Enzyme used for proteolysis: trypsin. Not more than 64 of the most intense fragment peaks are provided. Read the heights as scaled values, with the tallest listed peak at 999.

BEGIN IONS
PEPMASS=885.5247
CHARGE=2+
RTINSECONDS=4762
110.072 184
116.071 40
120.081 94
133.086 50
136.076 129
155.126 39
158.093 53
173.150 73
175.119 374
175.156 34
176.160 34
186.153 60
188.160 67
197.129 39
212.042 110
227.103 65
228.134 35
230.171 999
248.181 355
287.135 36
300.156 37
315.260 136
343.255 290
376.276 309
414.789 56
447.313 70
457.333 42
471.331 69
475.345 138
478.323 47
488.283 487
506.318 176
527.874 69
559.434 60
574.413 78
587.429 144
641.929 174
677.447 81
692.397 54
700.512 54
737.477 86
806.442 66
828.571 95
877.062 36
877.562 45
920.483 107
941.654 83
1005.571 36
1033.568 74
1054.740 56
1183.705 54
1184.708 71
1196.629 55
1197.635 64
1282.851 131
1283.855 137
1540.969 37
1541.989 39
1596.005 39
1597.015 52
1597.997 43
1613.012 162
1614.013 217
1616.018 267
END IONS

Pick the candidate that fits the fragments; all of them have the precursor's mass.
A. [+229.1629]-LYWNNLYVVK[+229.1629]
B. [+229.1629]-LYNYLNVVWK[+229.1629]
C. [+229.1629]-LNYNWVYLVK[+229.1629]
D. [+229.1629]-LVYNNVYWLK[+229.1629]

A, sequence [+229.1629]-LYWNNLYVVK[+229.1629].

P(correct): 99%
Annotation: y1+ at 376.276 | y2+ at 475.345 | y3+ at 574.413 | y4+ at 737.477 | b1+ at 343.255 | b2+ at 506.318 | b3+ at 692.397 | b4+ at 806.442 | b5+ at 920.483 | b6+ at 1033.568 | b7+ at 1196.629 | y2-H2O+ at 457.333 | a1+ at 315.260 | a2+ at 478.323 | a6+ at 1005.571 | imm. Y at 136.076 | tag ion at 230.171 | b7+ M+1 at 1197.635
Probable co-eluting peptide: [+229.1629]-K[+229.1629]LQIILDALER/2 at m/z 885.57, with y1+ at 175.119 | y4+ at 488.283 | b2+ at 700.512 | b3+ at 828.571 | b4+ at 941.654 | b5+ at 1054.740 | y10+ at 1183.705 | b7+ at 1282.851 | b10+ at 1596.005